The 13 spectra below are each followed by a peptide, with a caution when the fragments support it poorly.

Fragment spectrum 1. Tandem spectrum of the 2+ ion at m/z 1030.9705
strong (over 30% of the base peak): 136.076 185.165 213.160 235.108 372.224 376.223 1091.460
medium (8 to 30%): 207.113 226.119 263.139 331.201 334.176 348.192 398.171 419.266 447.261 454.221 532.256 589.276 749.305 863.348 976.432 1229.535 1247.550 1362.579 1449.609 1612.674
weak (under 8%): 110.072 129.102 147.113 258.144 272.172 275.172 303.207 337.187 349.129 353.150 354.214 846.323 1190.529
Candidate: LVYAYSDGVDLNC(cam)GC(cam)PQK via the M+2 peak (very strong)
Cleavages seen: 16 of 17 | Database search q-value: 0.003
Fragment matches: y1-H2O = 129.102; Imm-Y = 136.076; y1 = 147.113; a2 = 185.165; int. YA-CO = 207.113; b2 = 213.160; int. PQ = 226.119; int. YA = 235.108; y2-NH3 = 258.144; int. VY = 263.139; y2 = 275.172; int. VYA = 334.176; y3-H2O = 354.214; y3 = 372.224; b3 = 376.223; int. YAY = 398.171; a4 = 419.266; b4 = 447.261; y4 = 532.256; y5 = 589.276; y6 = 749.305; y7-NH3 = 846.323; y7 = 863.348; y8 = 976.432; y9 = 1091.460; y10 = 1190.529; y11-H2O = 1229.535; y11 = 1247.550; y12 = 1362.579; y13 = 1449.609; y14 = 1612.674

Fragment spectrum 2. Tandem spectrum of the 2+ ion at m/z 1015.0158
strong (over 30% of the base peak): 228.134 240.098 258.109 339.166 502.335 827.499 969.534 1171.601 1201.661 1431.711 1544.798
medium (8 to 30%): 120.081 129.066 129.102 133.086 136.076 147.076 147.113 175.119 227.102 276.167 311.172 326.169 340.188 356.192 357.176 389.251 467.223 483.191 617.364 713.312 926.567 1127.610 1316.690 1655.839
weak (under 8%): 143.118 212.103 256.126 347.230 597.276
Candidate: EQVQIDDGW(diox)VPLDILTR (strong)
Cleavages seen: 13 of 16 | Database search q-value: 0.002
Fragment matches: y1 = 175.119; int. QV = 228.134; b2-H2O = 240.098; b2 = 258.109; y2 = 276.167; int. PLD = 326.169; b3-H2O = 339.166; int. QVQ = 356.192; b3 = 357.176; y3 = 389.251; b4-H2O = 467.223; y4 = 502.335; y5 = 617.364; y7 = 827.499; y8 = 926.567; y9-NH3 = 1127.610; y10 = 1201.661; y11 = 1316.690; y12 = 1431.711; y13 = 1544.798; y14-NH3 = 1655.839

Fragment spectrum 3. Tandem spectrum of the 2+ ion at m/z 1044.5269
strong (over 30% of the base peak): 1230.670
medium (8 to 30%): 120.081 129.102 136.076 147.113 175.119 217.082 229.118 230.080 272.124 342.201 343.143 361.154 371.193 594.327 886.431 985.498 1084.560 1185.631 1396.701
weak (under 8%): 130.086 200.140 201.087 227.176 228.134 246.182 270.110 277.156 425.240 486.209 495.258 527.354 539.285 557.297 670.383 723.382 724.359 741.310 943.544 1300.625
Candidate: SEGN(deam)AELGVPPNSVVEYVVK (weak)
Fragment matches: y1-H2O = 129.102; y1-NH3 = 130.086; Imm-Y = 136.076; y1 = 147.113; b2 = 217.082; y2 = 246.182; int. AELG = 371.193; int. PPNSV = 495.258; int. PPNSVV = 594.327; b8-H2O = 741.310; y11 = 1230.670

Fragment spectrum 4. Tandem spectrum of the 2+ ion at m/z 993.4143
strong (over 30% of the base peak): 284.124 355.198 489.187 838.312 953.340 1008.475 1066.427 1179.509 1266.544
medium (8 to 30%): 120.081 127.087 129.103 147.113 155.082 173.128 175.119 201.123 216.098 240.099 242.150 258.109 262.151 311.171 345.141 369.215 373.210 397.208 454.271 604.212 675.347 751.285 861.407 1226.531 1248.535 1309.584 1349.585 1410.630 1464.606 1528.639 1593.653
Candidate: LSQEDM(ox)SLIDSFDC(cam)N(-nh3)GR (moderate)
Fragment matches: Imm-F = 120.081; a2 = 173.128; y1 = 175.119; b2 = 201.123; int. SQ = 216.098; int. QE-H2O = 240.099; int. QE = 258.109; b3-H2O = 311.171; int. SQE = 345.141; y4 = 489.187; y5 = 604.212; y6 = 751.285; y7 = 838.312; y8 = 953.340; y9 = 1066.427; y10 = 1179.509; y11-H2O = 1248.535; y11 = 1266.544; y12-CH4SO = 1349.585; y13-CH4SO = 1464.606; y14-CH4SO = 1593.653

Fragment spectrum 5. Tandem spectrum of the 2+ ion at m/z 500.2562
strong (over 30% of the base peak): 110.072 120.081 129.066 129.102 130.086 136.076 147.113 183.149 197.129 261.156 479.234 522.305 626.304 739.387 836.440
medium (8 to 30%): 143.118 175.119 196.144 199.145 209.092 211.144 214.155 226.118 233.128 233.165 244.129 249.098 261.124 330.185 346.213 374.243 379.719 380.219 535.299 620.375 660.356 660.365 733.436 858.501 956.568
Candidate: YPLFGGW(kyn)R (strong)
Cleavages seen: 5 of 7 | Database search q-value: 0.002
Fragment matches: Imm-F = 120.081; Imm-Y = 136.076; y1 = 175.119; a2 = 233.128; b2 = 261.124; a3 = 346.213; y4 = 479.234; y5 = 626.304; y6 = 739.387; y7 = 836.440

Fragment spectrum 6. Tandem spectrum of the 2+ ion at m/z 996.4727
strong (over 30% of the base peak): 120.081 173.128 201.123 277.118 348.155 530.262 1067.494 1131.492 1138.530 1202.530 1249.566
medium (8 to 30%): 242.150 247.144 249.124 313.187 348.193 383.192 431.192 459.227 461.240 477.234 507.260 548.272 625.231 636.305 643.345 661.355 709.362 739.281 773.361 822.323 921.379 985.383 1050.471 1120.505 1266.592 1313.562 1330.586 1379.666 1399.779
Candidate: TVFEALQAPTC(cam)HENM(ox)VK via the M+1 peak (very strong)
Cleavages seen: 10 of 16 | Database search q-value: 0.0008
Fragment matches: Imm-F = 120.081; a2 = 173.128; b2 = 201.123; int. LQ = 242.150; int. VF = 247.144; int. FE-CO = 249.124; int. FE = 277.118; int. ALQ = 313.187; int. FEA = 348.155; b3 = 348.193; b4-H2O = 459.227; int. FEAL = 461.240; b4 = 477.234; y4 = 507.260; b5-H2O = 530.262; b5 = 548.272; y5 = 636.305; b6-H2O = 643.345; b6 = 661.355; y6-CH4SO = 709.362; int. PTC(cam)HEN = 739.281; y6 = 773.361; y9-CH4SO = 1067.494; y9 = 1131.492; y10-CH4SO = 1138.530; y10 = 1202.530; y11-CH4SO = 1266.592; y11-NH3 = 1313.562; y11 = 1330.586; y12-CH4SO = 1379.666

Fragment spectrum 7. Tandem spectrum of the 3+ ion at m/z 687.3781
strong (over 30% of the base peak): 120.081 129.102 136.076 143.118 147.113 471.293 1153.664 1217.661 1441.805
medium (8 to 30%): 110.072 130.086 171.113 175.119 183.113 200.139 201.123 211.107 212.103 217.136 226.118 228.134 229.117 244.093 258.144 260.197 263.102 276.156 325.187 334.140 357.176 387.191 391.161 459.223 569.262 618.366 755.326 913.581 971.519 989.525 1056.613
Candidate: INEFLPNLKEELFPQVK via the M+2 peak (moderate) / INEFLPN(deam)LKEELFPQVK via the M+1 peak (very weak)
Fragment matches (best match): Imm-F = 120.081; y1-H2O = 129.102; y1-NH3 = 130.086; y1 = 147.113; a2 = 200.139; b2-NH3 = 211.107; b2 = 228.134; int. LPN = 325.187; b3 = 357.176; int. NEF = 391.161; y4 = 471.293; y5 = 618.366; y8-H2O = 971.519; y8 = 989.525; y12 = 1441.805

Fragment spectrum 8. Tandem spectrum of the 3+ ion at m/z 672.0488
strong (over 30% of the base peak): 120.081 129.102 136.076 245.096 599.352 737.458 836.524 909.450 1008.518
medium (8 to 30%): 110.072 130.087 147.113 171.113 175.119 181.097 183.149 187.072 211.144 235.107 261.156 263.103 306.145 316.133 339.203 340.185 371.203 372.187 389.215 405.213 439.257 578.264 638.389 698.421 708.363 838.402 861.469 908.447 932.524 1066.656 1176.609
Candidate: KGIPIEVVPM(ox)AYVPIQNK via the M+2 peak (strong)
Cleavages seen: 9 of 17 | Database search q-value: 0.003
Fragment matches: y1-H2O = 129.102; y1-NH3 = 130.087; Imm-Y = 136.076; y1 = 147.113; y2 = 261.156; int. PM(ox)A = 316.133; int. PIQ = 339.203; int. PIE = 340.185; y3-H2O = 371.203; y3-NH3 = 372.187; y3 = 389.215; int. PIEV = 439.257; int. PM(ox)AYV = 578.264; y5 = 599.352; b6 = 638.389; y6 = 698.421; b7 = 737.458; b8 = 836.524; y8 = 932.524; y10 = 1176.609

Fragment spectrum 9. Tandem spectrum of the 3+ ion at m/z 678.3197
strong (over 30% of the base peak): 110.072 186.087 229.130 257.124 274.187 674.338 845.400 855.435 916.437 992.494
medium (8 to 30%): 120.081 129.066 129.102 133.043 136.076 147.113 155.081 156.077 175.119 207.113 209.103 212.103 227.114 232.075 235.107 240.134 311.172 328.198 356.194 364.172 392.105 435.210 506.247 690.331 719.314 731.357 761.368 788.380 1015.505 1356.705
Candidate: GAGAVSALC(cam)AC(cam)VAGGGPAAAHAH (very strong)
Cleavages seen: 15 of 22 | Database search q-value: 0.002
Fragment matches: Imm-H = 110.072; b2 = 129.066; Imm-C(cam) = 133.043; int. GP = 155.081; y1 = 156.077; b3 = 186.087; y2-H2O = 209.103; int. GGP = 212.103; y2 = 227.114; a4 = 229.130; int. C(cam)A = 232.075; int. PAA = 240.134; b4 = 257.124; int. PAAA = 311.172; a5 = 328.198; b5 = 356.194; y3 = 364.172; int. C(cam)AC(cam) = 392.105; y4 = 435.210; y5 = 506.247; y7 = 674.338; y8 = 731.357; y9 = 788.380; y10 = 845.400; y11 = 916.437; y12 = 1015.505

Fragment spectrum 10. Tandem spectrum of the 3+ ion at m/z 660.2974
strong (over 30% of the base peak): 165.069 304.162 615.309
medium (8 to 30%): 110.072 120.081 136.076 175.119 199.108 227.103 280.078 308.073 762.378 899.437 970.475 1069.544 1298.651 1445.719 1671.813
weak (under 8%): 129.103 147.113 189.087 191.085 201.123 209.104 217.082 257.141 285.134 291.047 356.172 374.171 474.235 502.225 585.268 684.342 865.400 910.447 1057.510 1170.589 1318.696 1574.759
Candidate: M(ox)C(cam)PEFGATVAHFPVDER (very strong)
Cleavages seen: 12 of 16 | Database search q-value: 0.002
Fragment matches: Imm-H = 110.072; Imm-F = 120.081; y1 = 175.119; int. PE-CO = 199.108; int. TV = 201.123; int. AH = 209.104; int. PE = 227.103; int. HF-CO = 257.141; a2 = 280.078; int. HF = 285.134; y2 = 304.162; b2 = 308.073; int. AHF = 356.172; int. PEF = 374.171; y5 = 615.309; y6 = 762.378; y7 = 899.437; y8 = 970.475; y9 = 1069.544; y10 = 1170.589; y12 = 1298.651; y13 = 1445.719; y14 = 1574.759; y15 = 1671.813

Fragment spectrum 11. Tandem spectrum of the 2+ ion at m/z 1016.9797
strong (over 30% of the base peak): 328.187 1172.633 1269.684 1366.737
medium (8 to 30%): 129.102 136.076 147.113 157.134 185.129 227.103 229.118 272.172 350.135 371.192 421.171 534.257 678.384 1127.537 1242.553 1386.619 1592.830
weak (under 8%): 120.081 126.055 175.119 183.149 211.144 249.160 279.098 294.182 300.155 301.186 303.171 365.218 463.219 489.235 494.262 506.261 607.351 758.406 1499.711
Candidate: AIADYLGSN(deam)GYNDALEAFK (very strong)
Cleavages seen: 11 of 18 | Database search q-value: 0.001
Fragment matches: Imm-F = 120.081; y1-H2O = 129.102; Imm-Y = 136.076; y1 = 147.113; a2 = 157.134; b2 = 185.129; y2 = 294.182; int. IAD = 300.155; int. ADY = 350.135; y3 = 365.218; b4 = 371.192; int. IADY = 463.219; y4 = 494.262; a5 = 506.261; b5 = 534.257; y5 = 607.351; y6 = 678.384; y10 = 1127.537; y13 = 1386.619; y14 = 1499.711

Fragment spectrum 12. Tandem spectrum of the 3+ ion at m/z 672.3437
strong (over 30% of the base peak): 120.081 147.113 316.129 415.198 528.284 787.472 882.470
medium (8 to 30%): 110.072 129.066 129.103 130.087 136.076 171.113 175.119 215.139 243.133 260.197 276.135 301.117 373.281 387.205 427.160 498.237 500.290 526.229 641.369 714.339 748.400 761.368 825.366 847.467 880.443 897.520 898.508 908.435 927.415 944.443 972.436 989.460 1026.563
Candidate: LGNQHM(ox)QFQQPW(diox)VLLK (weak)
Fragment matches: Imm-H = 110.072; Imm-F = 120.081; y1-H2O = 129.103; y1-NH3 = 130.087; y1 = 147.113; b2 = 171.113; y2 = 260.197; int. QF = 276.135; int. PW(diox) = 316.129; y3 = 373.281; int. PW(diox)V = 415.198; int. PW(diox)VL = 528.284; int. PW(diox)VLL = 641.369; b7-CH4SO = 761.368; y6 = 787.472; b7 = 825.366; y7-NH3 = 898.508; b8-CH4SO = 908.435; a8 = 944.443; b8 = 972.436; y8-NH3 = 1026.563

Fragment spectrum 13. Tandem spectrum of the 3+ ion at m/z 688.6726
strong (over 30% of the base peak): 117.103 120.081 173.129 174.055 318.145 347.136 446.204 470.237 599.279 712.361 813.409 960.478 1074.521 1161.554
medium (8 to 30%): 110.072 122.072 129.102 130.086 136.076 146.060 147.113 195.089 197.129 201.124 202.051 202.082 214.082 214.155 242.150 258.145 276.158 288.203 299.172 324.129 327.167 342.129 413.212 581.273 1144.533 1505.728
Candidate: VW(diox)QLGSSISNFTLEGHEK (strong)
Cleavages seen: 13 of 17 | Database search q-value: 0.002
Fragment matches: Imm-H = 110.072; Imm-F = 120.081; y1-H2O = 129.102; y1-NH3 = 130.086; y1 = 147.113; int. SI-CO = 173.129; int. GH = 195.089; int. SI = 201.124; int. SN = 202.082; int. QL-CO = 214.155; int. QL = 242.150; y2-H2O = 258.145; y2 = 276.158; int. QLG = 299.172; b2 = 318.145; int. EGH = 324.129; int. W(diox)Q = 347.136; y3 = 413.212; b3 = 446.204; y4 = 470.237; y5 = 599.279; y6 = 712.361; y7 = 813.409; y8 = 960.478; y9 = 1074.521; y10-NH3 = 1144.533; y10 = 1161.554; y14 = 1505.728

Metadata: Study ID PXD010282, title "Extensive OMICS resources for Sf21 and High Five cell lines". The study covers Spodoptera frugiperda and Trichoplusia ni. Protein cleavage by trypsin. Note that fragments of known charge are reported as if singly charged.